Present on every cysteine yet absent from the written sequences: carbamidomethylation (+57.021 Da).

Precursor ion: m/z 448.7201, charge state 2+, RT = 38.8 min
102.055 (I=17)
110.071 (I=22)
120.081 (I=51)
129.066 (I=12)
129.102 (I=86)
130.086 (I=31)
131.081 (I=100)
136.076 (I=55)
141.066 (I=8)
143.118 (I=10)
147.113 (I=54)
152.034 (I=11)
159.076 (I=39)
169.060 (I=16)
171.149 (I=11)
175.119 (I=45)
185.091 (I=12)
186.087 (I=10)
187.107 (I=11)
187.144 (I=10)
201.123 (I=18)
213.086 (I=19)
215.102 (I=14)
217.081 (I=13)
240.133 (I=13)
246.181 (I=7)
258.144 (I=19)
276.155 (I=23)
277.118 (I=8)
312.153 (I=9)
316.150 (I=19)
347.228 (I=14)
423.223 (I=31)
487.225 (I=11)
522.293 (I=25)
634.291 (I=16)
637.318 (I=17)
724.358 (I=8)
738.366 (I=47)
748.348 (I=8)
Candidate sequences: {"SATDVFEK": "near certain"}
Chemical formula: C39H61N9O15
Monoisotopic mass: 895.4287 Da
Precursor mass error: -3.4 ppm
Matched intensity: 65%
Bonds covered: 6 of 7
Assignments:
| m/z | ion |
|---|---|
| 131.081 | a2 |
| 129.102 | y1-H2O |
| 147.113 | y1 |
| 120.081 | imm. F |
| 738.366 | y6 |
| 159.076 | b2 |
| 423.223 | y3 |
| 130.086 | y1-NH3 |
| 522.293 | y4 |
| 276.155 | y2 |
| 316.150 | internal TDV |
| 258.144 | y2-H2O |
| 637.318 | y5 |
| 102.055 | imm. E |
| 215.102 | internal DV |
| 217.081 | internal TD |
| 187.107 | internal DV-CO |
| 141.066 | b2-H2O |
| 277.118 | internal FE |

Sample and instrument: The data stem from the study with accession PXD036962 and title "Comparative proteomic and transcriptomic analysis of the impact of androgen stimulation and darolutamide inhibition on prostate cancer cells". Biological source: Homo sapiens. The peptides result from digestion with trypsin. Acquired on Q Exactive Plus with HCD.